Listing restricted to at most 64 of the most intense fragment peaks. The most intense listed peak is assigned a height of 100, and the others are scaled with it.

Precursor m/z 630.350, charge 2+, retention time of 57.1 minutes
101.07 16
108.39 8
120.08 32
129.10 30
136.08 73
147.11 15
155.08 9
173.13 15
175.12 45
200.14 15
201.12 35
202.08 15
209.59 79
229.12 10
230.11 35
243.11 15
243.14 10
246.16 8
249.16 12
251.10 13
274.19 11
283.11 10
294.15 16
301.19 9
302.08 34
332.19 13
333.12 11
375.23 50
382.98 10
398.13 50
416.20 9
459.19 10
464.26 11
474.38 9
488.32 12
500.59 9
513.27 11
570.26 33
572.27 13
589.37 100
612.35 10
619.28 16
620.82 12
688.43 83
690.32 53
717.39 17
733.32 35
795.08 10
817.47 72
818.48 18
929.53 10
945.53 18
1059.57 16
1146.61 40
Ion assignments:
m/z 175.12: y1 +R
m/z 274.19: y2 +V
m/z 375.23: y3 +T
m/z 488.32: y4 +L
m/z 589.37: y5 +T
m/z 688.43: y6 +V
m/z 817.47: y7 +E
m/z 945.53: y8 +Q
m/z 1059.57: y9 +N
m/z 1146.61: y10 +S
m/z 201.12: b2 +IS
m/z 572.27: b5 +NQE
m/z 464.26: y8-H2O 2+
m/z 173.13: a2
m/z 101.07: immonium Q
Peptide: ISNQEVTLTVR (0.99)
PTMs: none
Monoisotopic mass: 1258.6881 Da
Explained intensity: 40%
Bond coverage: 10 of 10
Protein match: Heme response regulator HssR (BSQ49_00705, A0A3Q8CRZ7)
Location: 144-154
Measured neutral mass: 1258.685 Da
Order not fixed by the main ion series: none

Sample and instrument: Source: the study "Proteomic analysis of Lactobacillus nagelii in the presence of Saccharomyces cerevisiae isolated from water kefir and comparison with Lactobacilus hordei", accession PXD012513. The sample: organism: Liquorilactobacillus hordei; strain: TMW 1.1822; material: whole culture cells; treatment: none (single culture); time: 10 hour; medium: water kefir medium. Protein digestion was performed with trypsin. The spectra come from Q Exactive HF, and fragmentation was by HCD.